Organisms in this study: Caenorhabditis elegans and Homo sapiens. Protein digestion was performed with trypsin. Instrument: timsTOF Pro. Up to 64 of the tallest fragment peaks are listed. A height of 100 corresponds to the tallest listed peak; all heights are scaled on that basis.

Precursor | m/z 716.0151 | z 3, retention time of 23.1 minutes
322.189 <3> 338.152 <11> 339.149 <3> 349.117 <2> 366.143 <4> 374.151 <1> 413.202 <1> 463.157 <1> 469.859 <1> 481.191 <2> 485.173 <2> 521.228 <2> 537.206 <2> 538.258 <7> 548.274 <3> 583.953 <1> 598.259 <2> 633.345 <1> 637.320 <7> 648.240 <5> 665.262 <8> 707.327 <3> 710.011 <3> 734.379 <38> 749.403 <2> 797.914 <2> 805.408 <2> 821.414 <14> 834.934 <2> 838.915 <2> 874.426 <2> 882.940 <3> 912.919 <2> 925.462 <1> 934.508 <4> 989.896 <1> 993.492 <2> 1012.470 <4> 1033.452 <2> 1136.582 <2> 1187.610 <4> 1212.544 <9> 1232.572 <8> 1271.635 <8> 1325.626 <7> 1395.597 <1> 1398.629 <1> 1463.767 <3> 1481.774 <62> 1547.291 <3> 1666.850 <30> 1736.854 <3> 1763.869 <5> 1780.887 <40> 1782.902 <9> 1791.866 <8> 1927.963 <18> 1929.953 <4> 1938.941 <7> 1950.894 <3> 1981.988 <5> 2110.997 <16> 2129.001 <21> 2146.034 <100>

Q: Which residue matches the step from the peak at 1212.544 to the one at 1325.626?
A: Here the gap is 113.082, a match for leucine or isoleucine (L/I) with its residue mass of 113.084.

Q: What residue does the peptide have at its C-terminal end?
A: Residue: arginine (R).

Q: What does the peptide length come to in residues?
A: Number of residues: 18.

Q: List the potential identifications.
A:
1. W[Dioxidation]FNGQPIHAELSPVTDFR | 0.90

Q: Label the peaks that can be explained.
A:
* 322.19 = y(2)
* 338.15 = a(2)
* 366.14 = b(2)
* 413.20 = internal PVTD
* 463.16 = b(3)-NH3
* 521.23 = y(4)-NH3
* 537.21 = b(4)
* 538.26 = y(4)
* 598.26 = b(10)-NH3^2
* 637.32 = y(5)
* 648.24 = b(5)-NH3
* 665.26 = b(5)
* 710.01 = prec-H2O^3
* 734.38 = y(6)
* 805.41 = y(14)^2
* 821.41 = y(7)
* 912.92 = b(16)^2
* 934.51 = y(8)
* 1012.47 = b(8)
* 1212.54 = b(10)
* 1271.64 = y(11)
* 1325.63 = b(11)
* 1463.77 = y(13)-H2O
* 1481.77 = y(13)
* 1666.85 = y(15)
* 1763.87 = y(16)-NH3
* 1780.89 = y(16)
* 1927.96 = y(17)
* 2146.03 = prec